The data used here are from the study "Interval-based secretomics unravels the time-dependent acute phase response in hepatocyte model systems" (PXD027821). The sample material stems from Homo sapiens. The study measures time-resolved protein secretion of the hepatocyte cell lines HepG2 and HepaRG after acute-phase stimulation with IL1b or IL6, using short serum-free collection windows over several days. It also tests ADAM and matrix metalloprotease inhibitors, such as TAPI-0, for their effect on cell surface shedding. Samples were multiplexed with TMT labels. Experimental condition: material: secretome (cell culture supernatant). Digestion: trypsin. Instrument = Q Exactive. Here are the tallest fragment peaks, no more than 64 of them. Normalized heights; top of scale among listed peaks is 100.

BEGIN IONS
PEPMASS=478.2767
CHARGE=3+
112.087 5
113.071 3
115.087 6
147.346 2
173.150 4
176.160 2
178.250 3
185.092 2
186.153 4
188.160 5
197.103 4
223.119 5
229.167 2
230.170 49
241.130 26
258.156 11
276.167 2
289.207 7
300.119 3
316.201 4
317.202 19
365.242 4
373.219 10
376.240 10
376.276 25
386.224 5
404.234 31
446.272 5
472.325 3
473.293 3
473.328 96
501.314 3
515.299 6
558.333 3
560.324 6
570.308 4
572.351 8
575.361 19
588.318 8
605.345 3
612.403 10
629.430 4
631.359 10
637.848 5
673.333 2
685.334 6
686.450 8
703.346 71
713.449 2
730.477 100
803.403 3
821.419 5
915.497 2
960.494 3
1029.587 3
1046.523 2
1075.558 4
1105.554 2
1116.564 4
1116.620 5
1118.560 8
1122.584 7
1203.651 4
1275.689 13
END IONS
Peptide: (+229.16)-SSPSDTRPK(+229.16)
Chance of being right: 0.99
Elemental formula: C55[13C]8H107N15[15N]2O20
Monoisotopic mass: 1431.8087 Da
Precursor error: -0.3 ppm
Backbone bonds with an ion: 7 of 8
Precursor neutral mass: 1431.808 Da
Peaks accounted for: y1 = 376.276; y2 = 473.328; y3 = 629.430; y4 = 730.477; y7 = 1029.587; y7²⁺ = 515.299; y8 = 1116.620; b1 = 317.202; b2 = 404.234; b4 = 588.318; b5 = 703.346; b7 = 960.494; y3-NH3 = 612.403; y4-NH3 = 713.449; b2-H2O = 386.224; b4-H2O = 570.308; b5-H2O = 685.334; a1 = 289.207; a2 = 376.240; a3 = 473.293; a4 = 560.324; int. SP = 185.092; int. TR = 258.156; int. PSD = 300.119; Imm-R-NH3 = 112.087; tag ion = 230.170